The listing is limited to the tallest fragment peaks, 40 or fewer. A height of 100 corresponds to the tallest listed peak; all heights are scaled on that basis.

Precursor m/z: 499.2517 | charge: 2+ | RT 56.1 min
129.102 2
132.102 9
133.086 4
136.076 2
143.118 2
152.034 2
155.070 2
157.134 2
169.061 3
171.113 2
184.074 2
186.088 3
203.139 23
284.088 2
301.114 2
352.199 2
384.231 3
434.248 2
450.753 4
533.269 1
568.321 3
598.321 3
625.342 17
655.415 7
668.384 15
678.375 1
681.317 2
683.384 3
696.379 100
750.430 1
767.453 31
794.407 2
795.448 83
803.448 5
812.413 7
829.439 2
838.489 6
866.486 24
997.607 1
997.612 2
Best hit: GQDVDLHTI
Reliability: 90%
Competing matches: n/a
Modified residues: none
Monoisotopic mass: 996.4876 Da
Mass error: +1.2 ppm
Bond coverage: 4 of 8
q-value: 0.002
Source protein: Hephaestin (HEPH, Q9BQS7)
Protein positions: 994-1002
Order not shown by the fragments: G1-Q2, D5-T8
Marked peaks:
129.102 2 ?
132.102 9 y1
133.086 4 ?
136.076 2 ?
143.118 2 ?
152.034 2 ?
155.070 2 ?
157.134 2 ?
169.061 3 b2-17
171.113 2 ?
184.074 2 ?
186.088 3 b2
203.139 23 ?
284.088 2 b3-17
301.114 2 b3
352.199 2 y3-18
384.231 3 ?
434.248 2 ?
450.753 4 ?
533.269 1 ?
568.321 3 ?
598.321 3 y5
625.342 17 ?
655.415 7 ?
668.384 15 ?
678.375 1 ?
681.317 2 ?
683.384 3 ?
696.379 100 ?
750.430 1 ?
767.453 31 ?
794.407 2 y7-18
795.448 83 ?
803.448 5 ?
812.413 7 y7
829.439 2 ?
838.489 6 ?
866.486 24 ?
997.607 1 ?
997.612 2 ?
Looks chimeric with: RPTGGVGAVAL, charge 2, m/z 499.29; its peaks: 203.14 is y2; 568.32 is b6; 625.34 is b7; 696.38 is b8; 795.45 is b9; 866.49 is b10

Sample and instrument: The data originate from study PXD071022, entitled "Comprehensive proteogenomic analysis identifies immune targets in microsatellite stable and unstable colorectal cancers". Origin (species): Homo sapiens. Sample conditions: material: primary tumor tissue (colon); clinical group: gastrointestinal stromal tumor; extract: HLA class I peptides (W6/32 immunoprecipitation). Peptides analyzed as is, no protease digest. MS used: Orbitrap Ascend.